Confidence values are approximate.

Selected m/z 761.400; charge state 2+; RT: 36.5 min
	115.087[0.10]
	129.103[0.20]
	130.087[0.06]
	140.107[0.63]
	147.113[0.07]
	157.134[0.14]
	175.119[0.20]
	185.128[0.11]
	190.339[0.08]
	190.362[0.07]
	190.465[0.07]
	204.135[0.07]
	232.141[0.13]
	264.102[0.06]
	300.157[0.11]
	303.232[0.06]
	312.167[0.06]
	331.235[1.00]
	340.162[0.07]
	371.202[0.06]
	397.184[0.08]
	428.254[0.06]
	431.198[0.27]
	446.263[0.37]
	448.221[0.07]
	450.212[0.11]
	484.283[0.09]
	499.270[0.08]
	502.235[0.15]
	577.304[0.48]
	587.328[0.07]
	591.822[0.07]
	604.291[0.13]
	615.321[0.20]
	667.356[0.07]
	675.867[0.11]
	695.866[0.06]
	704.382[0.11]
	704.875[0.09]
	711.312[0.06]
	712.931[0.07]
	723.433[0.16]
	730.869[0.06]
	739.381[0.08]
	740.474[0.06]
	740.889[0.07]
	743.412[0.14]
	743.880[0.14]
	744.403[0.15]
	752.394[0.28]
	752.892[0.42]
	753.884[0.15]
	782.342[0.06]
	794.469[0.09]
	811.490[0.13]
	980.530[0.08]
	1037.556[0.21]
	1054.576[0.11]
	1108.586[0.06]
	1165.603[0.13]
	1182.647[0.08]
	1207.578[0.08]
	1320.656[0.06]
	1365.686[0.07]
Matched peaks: y(1) +R 175.12, y(2) +G 232.14, y(8) 811.49, y(11) +GGE 1054.58, y(13) +GA 1182.65, y(13)^2+ 591.82, y(15)^2+ +PA 675.87, y(16)^2+ +G 704.38, b(5) 340.16, b(6) +G 397.18, b(10) 711.31, b(11) +A 782.34, y(7)-NH3 723.43, y(8)-NH3 794.47, y(10)-NH3 980.53, y(11)-NH3 1037.56, y(12)-NH3 1108.59, y(13)-NH3 1165.60, y(15)-NH3^2+ 667.36, y(16)-NH3^2+ 695.87, b(7)-H2O 450.21, a(5) 312.17, parent-H2O^2+ 752.39, parent-NH3^2+ 752.89
Candidate: GGGPAGAGGEAPAALRGR (99%)
Mods: none | Calculated mass: 1520.7808 Da | Bonds covered: 9 of 17 | Protein: Exosome complex component MTR3 (EXOSC6, Q5RKV6) | Order not shown by the fragments: P4-A5, G8-E10, P12-R16

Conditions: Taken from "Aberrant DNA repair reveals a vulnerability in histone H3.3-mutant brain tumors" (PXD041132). The sample material stems from Homo sapiens. Conditions of this sample: strain: U2OS; material: cells (histone gel bands from total extract). Proteins were proteolysed with trypsin. Fragment spectra were generated by HCD and measured on Q Exactive HF.